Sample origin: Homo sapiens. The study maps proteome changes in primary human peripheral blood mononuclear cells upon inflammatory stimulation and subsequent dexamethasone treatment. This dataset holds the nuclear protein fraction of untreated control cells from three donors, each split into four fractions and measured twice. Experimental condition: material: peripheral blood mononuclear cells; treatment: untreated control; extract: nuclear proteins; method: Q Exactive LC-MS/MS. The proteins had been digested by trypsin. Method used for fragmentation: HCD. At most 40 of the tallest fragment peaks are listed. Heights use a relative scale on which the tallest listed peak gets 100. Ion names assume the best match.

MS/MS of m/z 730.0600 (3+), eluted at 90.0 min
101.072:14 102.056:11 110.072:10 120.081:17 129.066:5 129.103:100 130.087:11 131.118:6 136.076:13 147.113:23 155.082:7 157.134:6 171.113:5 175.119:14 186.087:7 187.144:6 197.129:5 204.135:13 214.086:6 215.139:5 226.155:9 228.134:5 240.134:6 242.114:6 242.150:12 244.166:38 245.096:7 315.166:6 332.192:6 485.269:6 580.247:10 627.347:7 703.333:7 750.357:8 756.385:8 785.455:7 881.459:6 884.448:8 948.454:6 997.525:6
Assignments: 129.103 y1-H2O | 244.166 y2 | 147.113 y1 | 101.072 immonium Q | 136.076 immonium Y | 130.087 y1-NH3 | 102.056 immonium E | 226.155 y2-H2O | 884.448 b8 | 756.385 b7 | 627.347 b6 | 997.525 b9 | 485.269 b4
Top candidate: KLQDAAEQLKQYEINATPK - 90%
Theoretical neutral mass: 2187.1535 Da | Precursor mass error: +2.1 ppm | Bond coverage: 7 of 18 | Organism: Homo sapiens | Measured neutral mass: 2187.158 Da